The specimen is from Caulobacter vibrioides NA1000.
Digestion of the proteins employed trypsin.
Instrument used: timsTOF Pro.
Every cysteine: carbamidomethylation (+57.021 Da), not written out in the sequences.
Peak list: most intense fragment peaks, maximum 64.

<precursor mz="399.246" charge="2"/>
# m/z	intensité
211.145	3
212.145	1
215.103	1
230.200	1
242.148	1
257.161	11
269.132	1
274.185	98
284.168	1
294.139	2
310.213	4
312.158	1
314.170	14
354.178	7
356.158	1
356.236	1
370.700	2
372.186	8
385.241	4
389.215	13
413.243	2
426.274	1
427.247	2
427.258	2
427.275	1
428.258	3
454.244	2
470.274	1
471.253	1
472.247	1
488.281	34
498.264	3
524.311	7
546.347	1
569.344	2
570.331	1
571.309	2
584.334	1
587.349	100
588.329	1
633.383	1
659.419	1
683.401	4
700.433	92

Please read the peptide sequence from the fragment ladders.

Precursor (2+) at m/z 399.246: neutral mass 796.477 Da.

Beginning at water plus a proton (19.018), read the y ions from the C-terminus:
y2 274.185: +255.167 = possibly R + V
y3 389.215: +115.030 = D
y4 488.281: +99.066 = V
y5 587.349: +99.068 = V
y6 700.433: +113.084 = L/I
MH+ exceeds the last y ion by 97.05, corresponding to P

With a proton (1.007) as the starting point, the b ladder from the N-terminus reads:
b2 211.145: +210.138 = possibly L/I + P
b3 310.213: +99.068 = V
b5 524.311: +214.098 = possibly D + V
Gap from the last b ion to MH+ - H2O: 255.16 = possibly R + V

From these steps alone: PLVVD[gap 255.167]. I and L are not distinguished.

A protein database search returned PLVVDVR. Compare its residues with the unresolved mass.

VR weighs 255.170, for the gap of 255.167.
Calculated mass 796.481 Da; observed 796.477 Da.

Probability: 0.99
Fragment matches: 274.185 -> y2; 389.215 -> y3; 488.281 -> y4; 587.349 -> y5; 700.433 -> y6; 211.145 -> b2; 310.213 -> b3; 524.311 -> b5; 257.161 -> y2-NH3; 372.186 -> y3-NH3; 470.274 -> y4-H2O; 471.253 -> y4-NH3; 569.344 -> y5-H2O; 570.331 -> y5-NH3; 683.401 -> y6-NH3; 215.103 -> internal VD; 314.170 -> internal VVD; 427.258 -> internal LVVD